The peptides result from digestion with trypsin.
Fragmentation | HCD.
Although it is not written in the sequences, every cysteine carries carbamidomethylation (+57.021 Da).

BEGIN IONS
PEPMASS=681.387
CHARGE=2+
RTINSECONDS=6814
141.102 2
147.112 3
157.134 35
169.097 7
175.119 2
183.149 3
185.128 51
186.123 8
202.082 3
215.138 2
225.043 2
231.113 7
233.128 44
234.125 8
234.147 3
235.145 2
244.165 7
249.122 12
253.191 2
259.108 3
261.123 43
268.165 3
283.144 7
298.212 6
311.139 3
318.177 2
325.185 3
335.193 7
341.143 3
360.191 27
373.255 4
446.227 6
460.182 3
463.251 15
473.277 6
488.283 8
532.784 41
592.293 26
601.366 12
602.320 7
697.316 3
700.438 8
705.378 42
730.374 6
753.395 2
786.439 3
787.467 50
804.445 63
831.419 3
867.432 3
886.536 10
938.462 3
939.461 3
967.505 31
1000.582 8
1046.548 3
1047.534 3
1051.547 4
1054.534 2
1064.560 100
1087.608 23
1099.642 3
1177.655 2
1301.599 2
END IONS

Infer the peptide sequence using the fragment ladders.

Charge 2+ and m/z 681.387 put the neutral mass of the precursor at 1360.759 Da.

Reading the y ions from the C-terminus, with water plus a proton (19.018) as the start:
y1 147.112: +128.094 = K
y2 234.147: +87.035 = S
y3 335.193: +101.046 = T
y4 463.251: +128.058 = Q
y5 592.293: +129.042 = E
y6 705.378: +113.085 = L/I
y7 804.445: +99.067 = V
y8 967.505: +163.060 = Y
y9 1064.560: +97.055 = P
y10 1177.655: +113.095 = L/I
From the last y ion to the whole peptide (MH+): 184.11 = a mass that would fit A + L/I

b ions: N-terminus first, starting mass one proton (1.007):
b2 185.128: +184.121 = a mass that would fit A + L/I
b3 298.212: +113.084 = L/I

Result: [gap 184.121]LPYVLEQTSK, incomplete where a mass is shown. I and L are not distinguished.

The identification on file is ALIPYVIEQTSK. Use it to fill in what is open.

184.121 Da is AL, whose residues add up to 184.121.
The peptide's calculated mass is 1360.760 Da.

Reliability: 99%
Explained peaks:
y(9) 1064.560
y(7) 804.445
b(2) 185.128
int(PY-28) 233.128
int(PY) 261.123
y(6) 705.378
y(9)^2+ 532.784
a(2) 157.134
y(8) 967.505
int(PYV) 360.191
y(5) 592.293
y(4) 463.251
y(3) 335.193
int(PYVIE) 602.320
int(IPYV) 473.277
b(3) 298.212
y(4)-17 446.227
int(PYVIEQ) 730.374
y(9)-17 1047.534
y(2) 234.147
y(1) 147.112
y(9)-18 1046.548
y(7)-18 786.439
y(10) 1177.655